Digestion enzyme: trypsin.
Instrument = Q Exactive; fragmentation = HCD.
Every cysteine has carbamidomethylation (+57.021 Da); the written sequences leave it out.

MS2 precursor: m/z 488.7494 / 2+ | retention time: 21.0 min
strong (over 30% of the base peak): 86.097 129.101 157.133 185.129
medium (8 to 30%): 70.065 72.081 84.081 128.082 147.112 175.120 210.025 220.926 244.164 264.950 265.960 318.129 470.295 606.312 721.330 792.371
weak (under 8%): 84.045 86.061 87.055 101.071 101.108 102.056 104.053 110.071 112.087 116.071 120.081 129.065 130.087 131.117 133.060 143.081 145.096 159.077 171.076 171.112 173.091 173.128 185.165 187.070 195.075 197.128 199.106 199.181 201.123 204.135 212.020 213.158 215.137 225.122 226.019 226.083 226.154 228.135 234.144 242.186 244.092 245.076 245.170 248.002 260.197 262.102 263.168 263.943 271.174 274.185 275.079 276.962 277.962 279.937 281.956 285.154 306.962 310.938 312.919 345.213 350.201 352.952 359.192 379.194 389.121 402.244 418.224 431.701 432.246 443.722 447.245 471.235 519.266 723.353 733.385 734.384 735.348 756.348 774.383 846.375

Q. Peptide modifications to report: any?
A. No, nothing to report.

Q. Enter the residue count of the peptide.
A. 10 residues long.

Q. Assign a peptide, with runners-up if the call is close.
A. ALADSSSTPK
P(correct): 99%

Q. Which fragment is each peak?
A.
y1: 147.11
y2: 244.16
y3: 345.21
y4: 432.25
y6: 606.31
y7: 721.33
y8: 792.37
b2: 185.13
y1-H2O: 129.10
y1-NH3: 130.09
y2-H2O: 226.15
a2: 157.13
AD-CO internal: 159.08
TP-CO internal: 171.11
AD internal: 187.07
TP internal: 199.11
SSS-H2O internal: 244.09
SSS internal: 262.10
immonium P: 70.07
immonium K-NH3: 84.08
immonium L/I: 86.10
immonium K: 101.11

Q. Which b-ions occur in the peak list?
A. b2.

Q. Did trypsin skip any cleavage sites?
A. Missed sites: 0.

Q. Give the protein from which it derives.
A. 3,4-dihydroxy-2-butanone 4-phosphate synthase (RIB3, Q99258), residues 115 to 124.

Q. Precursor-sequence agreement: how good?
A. The theoretical value, m/z 488.7509, yields a relative error of -3.1 ppm.